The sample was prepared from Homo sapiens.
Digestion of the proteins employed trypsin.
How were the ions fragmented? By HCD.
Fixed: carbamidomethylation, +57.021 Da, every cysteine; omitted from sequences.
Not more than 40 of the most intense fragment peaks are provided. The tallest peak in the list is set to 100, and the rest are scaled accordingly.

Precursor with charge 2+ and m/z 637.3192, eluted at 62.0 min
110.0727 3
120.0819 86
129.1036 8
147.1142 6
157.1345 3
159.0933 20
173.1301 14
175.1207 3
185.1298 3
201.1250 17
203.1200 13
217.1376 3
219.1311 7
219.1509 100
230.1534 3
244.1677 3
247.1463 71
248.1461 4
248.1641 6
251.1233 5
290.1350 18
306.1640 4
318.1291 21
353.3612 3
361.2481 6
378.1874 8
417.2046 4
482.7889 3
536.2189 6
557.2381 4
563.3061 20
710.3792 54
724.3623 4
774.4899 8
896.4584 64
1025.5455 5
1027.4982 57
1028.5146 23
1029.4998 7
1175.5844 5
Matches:
#1 VFMWFSDITK: near certain, 99%
PTMs: none; Calculated monoisotopic mass: 1272.6213 Da; Explained intensity: 80%
Peaks accounted for:
mz,ion
147.1142,y(1)
248.1641,y(2)
361.2481,y(3)
563.3061,y(5)
710.3792,y(6)
896.4584,y(7)
1027.4982,y(8)
247.1463,b(2)
378.1874,b(3)
129.1036,y(1)-18
230.1534,y(2)-18
219.1509,a(2)
290.1350,int MW-28
318.1291,int MW
417.2046,int SDIT
536.2189,int WFSD
120.0819,immonium F
159.0933,immonium W